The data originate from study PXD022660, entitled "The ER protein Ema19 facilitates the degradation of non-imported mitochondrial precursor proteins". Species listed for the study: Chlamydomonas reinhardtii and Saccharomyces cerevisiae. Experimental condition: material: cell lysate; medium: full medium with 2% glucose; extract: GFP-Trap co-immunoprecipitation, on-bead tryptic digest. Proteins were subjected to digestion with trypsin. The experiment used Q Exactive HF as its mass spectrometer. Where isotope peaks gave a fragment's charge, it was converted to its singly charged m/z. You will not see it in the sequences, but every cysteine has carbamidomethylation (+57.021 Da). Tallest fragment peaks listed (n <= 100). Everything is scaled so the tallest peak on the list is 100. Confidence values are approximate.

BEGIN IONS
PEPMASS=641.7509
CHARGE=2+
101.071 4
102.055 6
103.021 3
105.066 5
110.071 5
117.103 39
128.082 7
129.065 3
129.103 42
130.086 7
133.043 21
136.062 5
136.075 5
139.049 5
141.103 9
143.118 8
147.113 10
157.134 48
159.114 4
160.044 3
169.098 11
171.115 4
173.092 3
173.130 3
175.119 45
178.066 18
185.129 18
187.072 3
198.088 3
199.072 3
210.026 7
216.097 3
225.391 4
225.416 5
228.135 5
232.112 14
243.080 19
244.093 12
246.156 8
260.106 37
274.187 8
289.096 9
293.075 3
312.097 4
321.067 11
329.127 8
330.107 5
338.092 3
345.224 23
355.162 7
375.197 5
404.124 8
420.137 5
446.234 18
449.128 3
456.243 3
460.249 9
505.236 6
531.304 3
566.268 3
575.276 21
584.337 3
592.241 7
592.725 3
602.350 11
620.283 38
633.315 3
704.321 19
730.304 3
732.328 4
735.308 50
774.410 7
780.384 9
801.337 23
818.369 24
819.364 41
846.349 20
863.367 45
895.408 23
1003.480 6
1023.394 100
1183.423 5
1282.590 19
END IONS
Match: VCCQDCDAVR
Est. probability: 0.99
Chemical formula: C47H79N17O19S3; Monoisotopic mass: 1281.4900 Da; Explained intensity: 38%; Backbone bonds with an ion: 9 of 9; Observed mass: 1281.487 Da
Ion assignments: 175.12 -> y1, 274.19 -> y2, 345.22 -> y3, 460.25 -> y4, 620.28 -> y5, 735.31 -> y6, 863.37 -> y7, 1023.39 -> y8, 1183.42 -> y9, 260.11 -> b2, 420.14 -> b3, 232.11 -> a2, 404.12 -> internal CQD, 449.13 -> internal CCQ, 101.07 -> Q immonium, 133.04 -> C(cam) immonium